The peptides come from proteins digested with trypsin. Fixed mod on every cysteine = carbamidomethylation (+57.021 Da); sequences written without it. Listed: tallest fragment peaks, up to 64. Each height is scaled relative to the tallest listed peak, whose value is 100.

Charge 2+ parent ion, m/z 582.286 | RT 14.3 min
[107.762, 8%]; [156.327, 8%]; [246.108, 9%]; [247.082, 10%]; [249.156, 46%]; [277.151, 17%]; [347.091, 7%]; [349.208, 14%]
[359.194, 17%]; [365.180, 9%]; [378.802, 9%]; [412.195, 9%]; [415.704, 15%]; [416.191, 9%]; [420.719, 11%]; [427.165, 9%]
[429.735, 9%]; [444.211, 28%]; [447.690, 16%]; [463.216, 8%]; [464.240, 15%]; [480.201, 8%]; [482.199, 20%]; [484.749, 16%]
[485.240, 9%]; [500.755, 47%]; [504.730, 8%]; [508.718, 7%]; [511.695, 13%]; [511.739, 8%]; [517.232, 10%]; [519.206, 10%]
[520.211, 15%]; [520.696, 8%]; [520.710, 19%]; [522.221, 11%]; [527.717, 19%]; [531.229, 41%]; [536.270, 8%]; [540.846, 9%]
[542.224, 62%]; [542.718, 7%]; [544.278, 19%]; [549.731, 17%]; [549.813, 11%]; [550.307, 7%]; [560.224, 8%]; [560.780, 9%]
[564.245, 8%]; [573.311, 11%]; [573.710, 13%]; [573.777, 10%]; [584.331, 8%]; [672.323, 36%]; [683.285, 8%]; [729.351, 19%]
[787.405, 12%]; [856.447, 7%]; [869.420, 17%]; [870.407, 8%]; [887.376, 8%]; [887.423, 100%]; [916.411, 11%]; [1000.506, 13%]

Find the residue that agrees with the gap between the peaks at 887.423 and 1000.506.
The step is 113.083; leucine or isoleucine (L/I) has residue mass 113.084 and matches it.

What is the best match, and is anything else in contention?
YIGTGHADTTK, firm

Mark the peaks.
887.423: y9
500.755: y10^2
249.156: a2
672.323: y6
444.211: y9^2
729.351: y7
869.420: y9-H2O
277.151: b2
464.240: y4
415.704: y8^2
349.208: y3
1000.506: y10
916.411: b9
573.777: prec-NH3^2
365.180: y7^2

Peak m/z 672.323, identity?
m/z: 672.323 | Ion: y6 | Description: the last 6 residues (HADTTK), charge 1+

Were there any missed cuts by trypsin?
None were missed.

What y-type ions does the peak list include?
y3, y4, y6, y7, y8, y9 and y10.

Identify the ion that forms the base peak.
m/z 887.423 is labelled y9, which refers to the last 9 residues (GTGHADTTK), charge 1+.